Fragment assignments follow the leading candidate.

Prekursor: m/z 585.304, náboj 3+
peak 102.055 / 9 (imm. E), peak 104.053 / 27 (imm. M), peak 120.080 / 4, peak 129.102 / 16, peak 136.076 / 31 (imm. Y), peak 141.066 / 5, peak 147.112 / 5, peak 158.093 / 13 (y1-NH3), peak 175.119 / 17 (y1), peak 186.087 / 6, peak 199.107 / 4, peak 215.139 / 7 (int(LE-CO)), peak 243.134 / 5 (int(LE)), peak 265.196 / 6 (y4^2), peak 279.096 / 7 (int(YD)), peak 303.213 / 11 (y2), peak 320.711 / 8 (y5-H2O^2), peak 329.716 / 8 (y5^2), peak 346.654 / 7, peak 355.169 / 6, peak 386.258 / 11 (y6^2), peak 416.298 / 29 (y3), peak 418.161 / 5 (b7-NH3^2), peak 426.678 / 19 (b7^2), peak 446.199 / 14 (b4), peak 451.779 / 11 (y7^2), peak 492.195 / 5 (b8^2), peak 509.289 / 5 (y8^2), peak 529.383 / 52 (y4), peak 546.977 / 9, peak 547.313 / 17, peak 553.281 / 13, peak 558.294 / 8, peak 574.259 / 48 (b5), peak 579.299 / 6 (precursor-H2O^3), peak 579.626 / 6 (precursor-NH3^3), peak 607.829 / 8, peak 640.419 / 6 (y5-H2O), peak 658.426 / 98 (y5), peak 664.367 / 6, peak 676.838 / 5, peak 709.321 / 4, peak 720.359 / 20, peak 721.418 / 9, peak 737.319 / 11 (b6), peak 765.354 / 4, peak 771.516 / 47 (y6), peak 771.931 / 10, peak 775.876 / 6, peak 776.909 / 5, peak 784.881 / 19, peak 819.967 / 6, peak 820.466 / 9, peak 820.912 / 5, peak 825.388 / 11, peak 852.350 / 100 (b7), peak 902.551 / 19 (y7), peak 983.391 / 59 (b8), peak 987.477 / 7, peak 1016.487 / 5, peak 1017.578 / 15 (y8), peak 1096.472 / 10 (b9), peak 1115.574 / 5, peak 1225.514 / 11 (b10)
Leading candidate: SRSDQYDMLEIIKR
Estimated probability: 0.99
Chemical formula: C74H124N22O25S; Calculated monoisotopic mass: 1752.8829 Da; Explained intensity: 75%; Precursor neutral mass: 1752.890 Da; Residues whose order the peaks leave open: S1-D4

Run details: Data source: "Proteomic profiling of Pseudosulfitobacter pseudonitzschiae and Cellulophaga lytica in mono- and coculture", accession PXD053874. Species listed for the study: Cellulophaga lytica and Pseudosulfitobacter pseudonitzschiae. Conditions of this sample: material: cells from agar colonies; medium: RMAR agar (1.2% agar). Digestion enzyme: trypsin. MS/MS on Orbitrap Exploris 480, fragmentation by HCD.